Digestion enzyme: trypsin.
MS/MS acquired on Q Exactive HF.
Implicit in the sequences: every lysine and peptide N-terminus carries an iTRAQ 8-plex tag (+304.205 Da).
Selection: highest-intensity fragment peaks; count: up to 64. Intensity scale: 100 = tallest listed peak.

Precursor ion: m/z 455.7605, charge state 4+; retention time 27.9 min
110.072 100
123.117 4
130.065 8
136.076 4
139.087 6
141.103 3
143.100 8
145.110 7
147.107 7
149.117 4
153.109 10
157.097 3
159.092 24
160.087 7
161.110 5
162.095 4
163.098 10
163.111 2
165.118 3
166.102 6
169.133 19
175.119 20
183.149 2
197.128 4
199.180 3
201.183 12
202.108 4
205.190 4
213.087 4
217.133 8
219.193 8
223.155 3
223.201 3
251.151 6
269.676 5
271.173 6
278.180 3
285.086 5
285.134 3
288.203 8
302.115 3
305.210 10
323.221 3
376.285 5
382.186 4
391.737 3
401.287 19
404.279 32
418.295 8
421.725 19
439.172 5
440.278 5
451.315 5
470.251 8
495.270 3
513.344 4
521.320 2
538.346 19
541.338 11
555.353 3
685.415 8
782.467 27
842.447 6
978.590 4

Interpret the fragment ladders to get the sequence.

Neutral precursor mass: 1819.013 Da, from m/z 455.7605 at charge 4+.

y series, read from the C-terminus, starting from water plus a proton (19.018):
y1 175.119: +156.101 = R
y2 288.203: +113.084 = L/I
y3 401.287: +113.084 = L/I
y4 538.346: +137.059 = H
y5 685.415: +147.069 = F
y6 782.467: +97.052 = P
y8 978.590: +196.123 = possibly P + V
From: last y ion; to: whole peptide (MH+); difference: 841.43 = residues left unassigned

The b ions, taken from the N-terminus, build up from a proton (1.007):
b1 404.279: +403.272 = V with the terminal +304.21
b2 541.338: +137.059 = H
b4 842.447: +301.109 = possibly D + W

Putting the steps together: VH<301.109><196.123>PFHLLR. This is not a full sequence. L is written for L/I.

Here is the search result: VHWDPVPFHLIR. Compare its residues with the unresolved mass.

301.109 Da is WD, whose residues add up to 301.106.
196.123 Da is PV, whose residues add up to 196.121.
The whole peptide comes to 1819.020 Da, against 1819.013 measured.

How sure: secure
Interpreted peaks: Imm-H = 110.07; Imm-W = 159.09; internal-PV-CO = 169.13; y1 = 175.12; internal-PV = 197.13; internal-DP = 213.09; internal-HL-CO = 223.16; internal-HL = 251.15; y4²⁺ = 269.68; b2²⁺ = 271.17; internal-FH = 285.13; y2 = 288.20; internal-WD = 302.12; tag ion = 305.21; a1 = 376.29; internal-PFH = 382.19; y6²⁺ = 391.74; y3 = 401.29; b1 = 404.28; b4²⁺ = 421.73; internal-HWD = 439.17; b5²⁺ = 470.25; internal-PFHL = 495.27; a2 = 513.34; y4-NH3 = 521.32; y4 = 538.35; b2 = 541.34; y5 = 685.42; y6 = 782.47; b4 = 842.45; y8 = 978.59